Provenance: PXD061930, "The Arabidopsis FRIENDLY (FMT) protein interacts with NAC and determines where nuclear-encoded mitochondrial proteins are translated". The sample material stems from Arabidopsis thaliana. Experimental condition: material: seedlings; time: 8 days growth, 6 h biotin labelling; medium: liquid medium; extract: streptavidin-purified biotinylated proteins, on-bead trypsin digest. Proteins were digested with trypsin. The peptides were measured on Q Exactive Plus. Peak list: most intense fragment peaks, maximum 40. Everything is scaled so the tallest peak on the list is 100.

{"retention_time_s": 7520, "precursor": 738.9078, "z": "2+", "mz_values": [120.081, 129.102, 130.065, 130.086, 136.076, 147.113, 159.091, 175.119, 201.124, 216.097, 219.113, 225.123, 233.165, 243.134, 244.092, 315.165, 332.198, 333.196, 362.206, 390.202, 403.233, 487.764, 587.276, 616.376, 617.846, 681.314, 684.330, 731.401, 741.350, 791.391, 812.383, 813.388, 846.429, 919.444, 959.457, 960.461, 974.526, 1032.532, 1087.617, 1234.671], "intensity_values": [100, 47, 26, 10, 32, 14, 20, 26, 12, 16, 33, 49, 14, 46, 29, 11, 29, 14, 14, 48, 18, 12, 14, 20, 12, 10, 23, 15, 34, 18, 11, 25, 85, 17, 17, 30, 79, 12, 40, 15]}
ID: [+42.0106]-SLFLKDDSIQIR
Probability: 0.99
Could also be: n/a
Mods: acetylation on the N-terminus
Chemical formula: C66H109N17O21
Calculated mass: 1475.7984 Da
Matched intensity: 52%
Measured neutral mass: 1475.801 Da
Stretches of unproven order: S1-L2, S8-I11
Peak annotations:
175.12,y1
616.38,y5
731.40,y6
846.43,y7
974.53,y8
487.76,y8²⁺
1087.62,y9
1234.67,y10
617.85,y10²⁺
243.13,b2
390.20,b3
225.12,b2-H2O
362.21,a3
201.12,internal SI
120.08,imm(F)